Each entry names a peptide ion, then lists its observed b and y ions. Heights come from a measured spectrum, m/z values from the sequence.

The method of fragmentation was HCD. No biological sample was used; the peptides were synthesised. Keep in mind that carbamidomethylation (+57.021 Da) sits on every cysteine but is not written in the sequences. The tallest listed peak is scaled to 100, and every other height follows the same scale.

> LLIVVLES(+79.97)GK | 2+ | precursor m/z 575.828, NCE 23
147.113	9	y1
227.175	88	b2
340.259	43	b3
371.133	9	y3
406.202	32	y7^2+
439.328	23	b4
462.744	27	y8^2+
500.175	13	y4
519.286	10	y9^2+
538.396	14	b5
613.259	22	y5
651.480	10	b6
712.328	59	y6
811.396	74	y7
924.480	100	y8

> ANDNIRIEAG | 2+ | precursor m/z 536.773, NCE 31
147.076	46	y2
186.087	50	b2
276.119	7	y3
301.114	12	b3
342.675	5	b6^2+
415.157	10	b4
463.738	17	b8^2+
499.257	10	b9^2+
528.241	10	b5
545.304	63	y5
658.388	32	y6
684.342	26	b6
772.431	46	y7
797.426	14	b7
887.458	100	y8
926.469	40	b8
1001.501	9	y9

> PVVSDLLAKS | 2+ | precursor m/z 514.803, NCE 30
197.128	89	b2
234.145	25	y2
296.197	20	b3
305.182	18	y3
383.229	7	b4
418.266	6	y4
498.256	15	b5
531.350	8	y5
611.340	18	b6
646.377	7	y6
724.424	10	b7
733.409	37	y7
795.461	10	b8
832.477	100	y8
931.546	25	y9

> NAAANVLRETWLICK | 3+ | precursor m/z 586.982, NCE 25
147.113	2	y1
186.087	22	b2
257.124	8	b3
307.143	6	y2
328.162	2	b4
420.228	3	y3
533.312	3	y4
553.295	2	y8^2+
609.837	9	y9^2+
659.371	5	y10^2+
716.392	17	y11^2+
719.391	3	y5
751.911	46	y12^2+
787.430	100	y13^2+
822.948	12	y14^2+